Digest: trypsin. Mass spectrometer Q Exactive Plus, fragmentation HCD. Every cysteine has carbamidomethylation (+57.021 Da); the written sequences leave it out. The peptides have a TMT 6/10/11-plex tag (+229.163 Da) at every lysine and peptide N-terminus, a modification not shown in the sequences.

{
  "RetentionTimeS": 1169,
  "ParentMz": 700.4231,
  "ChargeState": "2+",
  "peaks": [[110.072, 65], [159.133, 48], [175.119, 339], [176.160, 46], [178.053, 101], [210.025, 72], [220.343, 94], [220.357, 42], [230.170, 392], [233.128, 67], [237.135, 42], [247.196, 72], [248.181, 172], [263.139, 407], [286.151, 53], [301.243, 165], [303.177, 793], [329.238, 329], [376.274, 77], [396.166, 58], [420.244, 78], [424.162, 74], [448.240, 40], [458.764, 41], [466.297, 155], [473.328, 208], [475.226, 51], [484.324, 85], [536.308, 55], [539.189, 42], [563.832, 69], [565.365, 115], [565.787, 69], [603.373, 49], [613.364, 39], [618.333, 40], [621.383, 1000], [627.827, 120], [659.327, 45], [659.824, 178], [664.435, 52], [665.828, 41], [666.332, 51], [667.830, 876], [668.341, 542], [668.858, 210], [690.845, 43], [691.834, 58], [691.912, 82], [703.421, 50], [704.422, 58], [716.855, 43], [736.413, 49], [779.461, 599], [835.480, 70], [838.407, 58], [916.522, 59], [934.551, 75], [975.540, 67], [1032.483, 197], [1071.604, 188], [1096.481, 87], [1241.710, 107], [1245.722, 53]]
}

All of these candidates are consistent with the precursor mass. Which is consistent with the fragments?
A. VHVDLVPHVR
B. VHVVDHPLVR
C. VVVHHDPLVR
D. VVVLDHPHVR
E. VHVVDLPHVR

B
Ion types: b and y; matched: 10 for A, 17 for B, 11 for C, 6 for D and 14 for E.

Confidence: 0.99
Assigned peaks: immonium H = 110.07 | y1 = 175.12 | cleaved tag = 230.17 | a1 = 301.24 | b1 = 329.24 | b6²⁺ = 458.76 | b2 = 466.30 | y4 = 484.32 | y9²⁺ = 536.31 | b8²⁺ = 563.83 | b3 = 565.37 | b9²⁺ = 613.36 | y5 = 621.38 | b4 = 664.44 | parent-NH3²⁺ = 691.91 | y6 = 736.41 | b5 = 779.46 | y7 = 835.48 | b6 = 916.52 | y8 = 934.55 | y9 = 1071.60